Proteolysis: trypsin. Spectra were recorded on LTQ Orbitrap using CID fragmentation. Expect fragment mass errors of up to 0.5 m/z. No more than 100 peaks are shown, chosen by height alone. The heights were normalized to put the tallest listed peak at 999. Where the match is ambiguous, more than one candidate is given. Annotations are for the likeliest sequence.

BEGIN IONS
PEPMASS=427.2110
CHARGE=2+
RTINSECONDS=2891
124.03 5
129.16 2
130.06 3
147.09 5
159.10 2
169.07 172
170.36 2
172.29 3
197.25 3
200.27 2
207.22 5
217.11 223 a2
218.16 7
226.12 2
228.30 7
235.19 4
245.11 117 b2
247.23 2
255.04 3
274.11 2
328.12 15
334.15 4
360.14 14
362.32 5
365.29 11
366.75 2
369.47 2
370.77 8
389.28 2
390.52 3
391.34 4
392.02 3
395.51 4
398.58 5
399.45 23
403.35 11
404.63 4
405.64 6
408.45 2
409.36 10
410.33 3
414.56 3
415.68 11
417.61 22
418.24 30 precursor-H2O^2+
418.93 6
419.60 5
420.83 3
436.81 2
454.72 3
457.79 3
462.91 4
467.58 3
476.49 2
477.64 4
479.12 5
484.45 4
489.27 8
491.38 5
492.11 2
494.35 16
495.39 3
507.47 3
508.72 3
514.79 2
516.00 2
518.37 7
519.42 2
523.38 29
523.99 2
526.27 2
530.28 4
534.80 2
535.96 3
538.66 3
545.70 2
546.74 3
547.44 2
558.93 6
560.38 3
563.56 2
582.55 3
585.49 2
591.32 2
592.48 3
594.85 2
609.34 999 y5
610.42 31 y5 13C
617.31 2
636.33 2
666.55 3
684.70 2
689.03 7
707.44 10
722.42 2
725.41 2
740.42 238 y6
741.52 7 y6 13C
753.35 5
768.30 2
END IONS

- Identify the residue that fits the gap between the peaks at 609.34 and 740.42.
  The two peaks differ by 131.08; this matches methionine (M), residue mass 131.04.

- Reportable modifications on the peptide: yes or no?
  No, nothing to report.

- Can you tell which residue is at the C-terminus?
  Lysine (K).

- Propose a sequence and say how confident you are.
  IMDEFAK
Confidence: almost certain, 99%
Other contenders: -

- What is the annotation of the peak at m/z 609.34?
  You are looking at y5 at m/z 609.34, which corresponds to the last 5 residues (DEFAK), charge 1+.

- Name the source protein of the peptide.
  Accessory factor UbiK family protein (E0H31_33325, A0A8G2ISP8, Rhizobium leguminosarum), residues 8 to 14 (not unique: other genes encoding it, 1).

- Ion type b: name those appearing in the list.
  b2.

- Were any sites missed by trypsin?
  Count: 0.